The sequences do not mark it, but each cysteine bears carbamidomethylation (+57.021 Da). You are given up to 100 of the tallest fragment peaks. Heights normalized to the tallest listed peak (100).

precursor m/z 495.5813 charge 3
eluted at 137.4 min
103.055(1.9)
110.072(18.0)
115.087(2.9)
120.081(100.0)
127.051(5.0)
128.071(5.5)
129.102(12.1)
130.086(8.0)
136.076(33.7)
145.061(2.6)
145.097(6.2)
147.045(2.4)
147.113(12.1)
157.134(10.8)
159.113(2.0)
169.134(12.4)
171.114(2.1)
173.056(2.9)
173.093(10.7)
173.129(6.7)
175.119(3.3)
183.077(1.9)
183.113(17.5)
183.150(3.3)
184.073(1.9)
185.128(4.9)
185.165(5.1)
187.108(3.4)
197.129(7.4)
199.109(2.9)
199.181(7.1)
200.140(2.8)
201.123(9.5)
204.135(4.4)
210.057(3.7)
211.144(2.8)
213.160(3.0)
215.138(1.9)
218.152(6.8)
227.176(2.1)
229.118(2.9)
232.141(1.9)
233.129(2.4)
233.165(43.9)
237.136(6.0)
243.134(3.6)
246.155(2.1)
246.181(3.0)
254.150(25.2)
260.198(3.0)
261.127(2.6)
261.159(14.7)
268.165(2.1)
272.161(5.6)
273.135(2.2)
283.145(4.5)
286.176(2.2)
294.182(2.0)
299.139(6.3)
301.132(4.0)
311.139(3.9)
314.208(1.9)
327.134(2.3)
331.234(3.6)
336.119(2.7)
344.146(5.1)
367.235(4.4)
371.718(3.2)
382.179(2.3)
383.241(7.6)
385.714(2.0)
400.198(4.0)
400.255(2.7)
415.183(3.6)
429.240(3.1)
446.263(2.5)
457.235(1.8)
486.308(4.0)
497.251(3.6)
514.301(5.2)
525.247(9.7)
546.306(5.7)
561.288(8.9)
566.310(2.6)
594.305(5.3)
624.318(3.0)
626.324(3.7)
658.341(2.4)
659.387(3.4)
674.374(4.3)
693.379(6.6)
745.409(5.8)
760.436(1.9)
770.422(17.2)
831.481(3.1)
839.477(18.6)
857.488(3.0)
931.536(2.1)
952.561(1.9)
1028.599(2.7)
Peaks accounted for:
120.081: imm F
129.102: y1-H2O
130.086: y1-NH3
136.076: imm Y
145.061: a2
147.113: y1
173.056: b2
200.140: y2-H2O
201.123: y2-NH3
218.152: y2
314.208: y3-NH3
331.234: y3
336.119: b3
344.146: int(IDD)
382.179: int(YFA)
415.183: int(AIDD)
446.263: y4
561.288: y5
566.310: y11-H2O(2+)
674.374: y6
745.409: y7
Best candidate: GDYFASVAIDDIAK
Certainty: 0.99
Modified residues: none
Chemical formula: C67H101N15O23
Theoretical neutral mass: 1483.7195 Da
Precursor error: +1.7 ppm
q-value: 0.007
Protein match: Ribosome biogenesis protein BOP1 homolog (Y48B6A.1, Q9U2A9)
Protein positions: 472-485
Precursor neutral mass: 1483.722 Da
Stretches of unproven order: G1-D2, F4-V7

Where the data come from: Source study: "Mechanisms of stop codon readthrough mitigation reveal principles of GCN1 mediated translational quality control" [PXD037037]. The study's record names Caenorhabditis elegans and Homo sapiens. The enzyme used for digestion was trypsin. Fragmentation: HCD; instrument: Q Exactive HF.